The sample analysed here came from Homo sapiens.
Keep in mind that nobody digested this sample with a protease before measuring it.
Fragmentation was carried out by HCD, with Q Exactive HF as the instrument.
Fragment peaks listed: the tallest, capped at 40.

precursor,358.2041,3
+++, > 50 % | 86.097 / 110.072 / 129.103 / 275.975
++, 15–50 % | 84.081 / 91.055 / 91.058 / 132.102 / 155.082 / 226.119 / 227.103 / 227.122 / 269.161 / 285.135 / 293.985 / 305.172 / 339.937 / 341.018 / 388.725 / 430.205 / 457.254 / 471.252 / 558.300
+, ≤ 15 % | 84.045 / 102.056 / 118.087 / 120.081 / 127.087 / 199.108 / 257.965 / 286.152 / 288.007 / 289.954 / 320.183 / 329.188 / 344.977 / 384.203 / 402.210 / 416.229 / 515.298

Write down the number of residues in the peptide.
Peptide length = 9 residues.

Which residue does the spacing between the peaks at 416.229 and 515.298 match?
A difference of 99.069 is observed; it matches valine (V), residue mass 99.068.

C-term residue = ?
The residue is leucine or isoleucine (L/I).

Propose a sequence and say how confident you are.
RESGKVFHL (prob. 0.99)

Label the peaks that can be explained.
immonium E-H2O 84.045; immonium K-NH3 84.081; immonium L/I 86.097; immonium E 102.056; immonium H 110.072; immonium F 120.081; y1+ 132.102; y2+ 269.161; b2+ 286.152; b6-H2O++ 320.183; b6++ 329.188; int(VFH) 384.203; a4+ 402.210; y3+ 416.229; b4+ 430.205; b8++ 471.252; y4+ 515.298; b5+ 558.300

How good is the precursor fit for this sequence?
Calculated m/z: 358.2015; error: +7.4 ppm.